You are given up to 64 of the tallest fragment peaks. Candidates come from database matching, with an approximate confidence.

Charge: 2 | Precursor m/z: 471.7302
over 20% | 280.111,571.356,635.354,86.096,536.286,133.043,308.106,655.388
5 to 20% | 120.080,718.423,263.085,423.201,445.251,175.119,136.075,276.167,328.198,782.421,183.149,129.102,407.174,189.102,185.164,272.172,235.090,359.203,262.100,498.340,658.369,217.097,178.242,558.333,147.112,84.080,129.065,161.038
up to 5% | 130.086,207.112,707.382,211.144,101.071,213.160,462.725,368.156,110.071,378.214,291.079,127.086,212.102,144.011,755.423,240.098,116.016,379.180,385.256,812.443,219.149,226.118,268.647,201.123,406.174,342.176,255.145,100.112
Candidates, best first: {"C[Carbamidomethyl]FVLM[Oxidation]TR": "very strong"}
Modified residues: carbamidomethylation on C1 and oxidation on M5
Formula: C40H67N11O11S2
Theoretical neutral mass: 941.4463 Da
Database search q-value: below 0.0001
Neutral mass: 941.446 Da
Order not fixed by the main ion series: none
Fragment assignments: immonium L/I at 86.10, immonium F at 120.08, a1 at 133.04, y1 at 175.12, VL-CO internal at 185.16, VL internal at 213.16, y4++ at 268.65, y2 at 276.17, a2 at 280.11, b2 at 308.11, y3-CH4SO at 359.20, a3 at 379.18, y3-NH3 at 406.17, b3 at 407.17, y3 at 423.20, precursor-H2O++ at 462.73, y4 at 536.29, y5-CH4SO at 571.36, y5 at 635.35, y6-CH4SO at 718.42, y6 at 782.42

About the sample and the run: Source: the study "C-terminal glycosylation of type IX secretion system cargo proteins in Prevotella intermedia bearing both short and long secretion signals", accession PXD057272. The material is from Prevotella intermedia ATCC 25611 = DSM 20706. Sample details: strain: ATCC 25611; medium: brain-heart infusion and tryptic soy broth with hemin, vitamin K and cysteine; time: 24 h growth. Digestion of the proteins employed trypsin. Instrument used: Orbitrap Fusion Lumos.